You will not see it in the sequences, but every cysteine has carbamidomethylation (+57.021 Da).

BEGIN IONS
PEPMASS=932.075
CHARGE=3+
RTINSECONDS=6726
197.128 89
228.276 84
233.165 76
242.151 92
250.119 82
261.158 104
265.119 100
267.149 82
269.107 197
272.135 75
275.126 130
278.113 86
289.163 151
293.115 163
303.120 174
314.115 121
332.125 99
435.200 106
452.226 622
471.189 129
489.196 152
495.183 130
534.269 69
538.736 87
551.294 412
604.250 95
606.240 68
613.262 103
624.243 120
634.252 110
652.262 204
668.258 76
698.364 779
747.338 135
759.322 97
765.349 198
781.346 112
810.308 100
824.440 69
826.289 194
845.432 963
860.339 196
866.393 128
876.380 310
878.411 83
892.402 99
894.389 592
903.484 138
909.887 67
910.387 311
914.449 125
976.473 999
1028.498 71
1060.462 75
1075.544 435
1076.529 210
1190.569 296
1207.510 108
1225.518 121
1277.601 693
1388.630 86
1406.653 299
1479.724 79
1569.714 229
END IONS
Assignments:
289.163: y2 +NR
452.226: y3 +Y
551.294: y4 +V
698.364: y5 +F
845.432: y6 +F
976.473: y7 +M
1075.544: y8 +V
1190.569: y9 +D
1277.601: y10 +S
1406.653: y11 +E
1569.714: y12 +Y
303.120: b2 +[+27.9949]-HH
489.196: b3 +W
652.262: b4 +Y
765.349: b5 +L
894.389: b6 +E
1225.518: b9 +PSM[+15.9949]
613.262: b9^2+
759.322: b11^2+ +YE
860.339: b13^2+ +SD
909.887: b14^2+ +V
272.135: y2-NH3
435.200: y3-NH3
534.269: y4-NH3
1388.630: y11-H2O
471.189: b3-H2O
634.252: b4-H2O
747.338: b5-H2O
876.380: b6-H2O
1060.462: b8-H2O
1207.510: b9-H2O
604.250: b9-H2O^2+
275.126: a2
866.393: a6
250.119: YN-CO internal
265.119: YE-CO internal
278.113: YN internal
293.115: YE internal
Likeliest peptide: [+27.9949]-HHWYLEPSM[+15.9949]YESDVMFFVYNR
Assignment confidence: 0.50
Neutral mass: 2793.203 Da

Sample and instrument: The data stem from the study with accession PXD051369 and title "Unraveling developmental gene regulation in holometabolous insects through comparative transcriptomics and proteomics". The sample under study is from Bombyx mori. Sample details: material: whole animal; time: egg, freshly laid (white); stage: egg. Proteolysis was carried out with trypsin. Note that the data were acquired on Orbitrap Exploris 480 with HCD fragmentation.